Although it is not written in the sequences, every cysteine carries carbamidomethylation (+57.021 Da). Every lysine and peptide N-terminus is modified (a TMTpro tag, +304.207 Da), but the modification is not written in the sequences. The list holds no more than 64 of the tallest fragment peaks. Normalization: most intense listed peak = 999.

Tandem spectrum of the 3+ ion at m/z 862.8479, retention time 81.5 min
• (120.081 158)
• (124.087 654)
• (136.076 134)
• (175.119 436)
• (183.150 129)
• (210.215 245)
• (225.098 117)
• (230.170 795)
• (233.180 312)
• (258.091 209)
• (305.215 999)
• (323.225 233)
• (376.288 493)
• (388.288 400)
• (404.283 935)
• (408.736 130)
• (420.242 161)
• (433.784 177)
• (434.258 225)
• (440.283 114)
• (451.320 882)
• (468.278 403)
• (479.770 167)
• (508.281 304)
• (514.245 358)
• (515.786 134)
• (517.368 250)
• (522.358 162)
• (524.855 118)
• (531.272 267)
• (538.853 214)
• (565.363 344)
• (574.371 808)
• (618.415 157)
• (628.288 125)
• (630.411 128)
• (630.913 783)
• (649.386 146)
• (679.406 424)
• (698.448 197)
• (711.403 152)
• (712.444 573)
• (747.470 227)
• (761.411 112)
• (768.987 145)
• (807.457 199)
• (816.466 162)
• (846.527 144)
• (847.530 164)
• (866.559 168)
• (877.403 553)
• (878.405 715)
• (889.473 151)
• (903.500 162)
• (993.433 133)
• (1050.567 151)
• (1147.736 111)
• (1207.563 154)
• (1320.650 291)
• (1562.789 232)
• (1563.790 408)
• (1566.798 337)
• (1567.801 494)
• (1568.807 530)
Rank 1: EKPLALYIFSHNNK, high, 99%
Mods: only the fixed ones; Precursor mass error: +2.6 ppm; Matched intensity: 35%; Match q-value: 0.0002; Source protein: Aldehyde dehydrogenase family 3 member A2 (Aldh3a2, P30839); Residues: 356-369; Taxon: Rattus norvegicus; Measured neutral mass: 2585.522 Da; Residues the ladder does not order: P3-L4
Fragment matches:
120.081: imm. F
136.076: imm. Y
305.215: tag ion
408.736: y_4(2+)
433.784: b_2(2+)
434.258: b_1
451.320: y_1
538.853: b_4(2+)
565.363: y_2
574.371: b_5(2+)
630.913: b_6(2+)
679.406: y_3
711.403: y_9-H2O(2+)
712.444: b_7(2+)
768.987: b_8(2+)
816.466: y_4
866.559: b_2
903.500: y_5
1050.567: y_6
1147.736: b_5

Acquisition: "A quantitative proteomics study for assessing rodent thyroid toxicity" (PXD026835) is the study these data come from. Taxonomy: Rattus norvegicus. The sample: strain: Wistar (RjHan:WI), male; material: liver; fraction: 1. Protease for the digest: trypsin. Tandem mass spectra were obtained on Q Exactive HF by means of HCD fragmentation.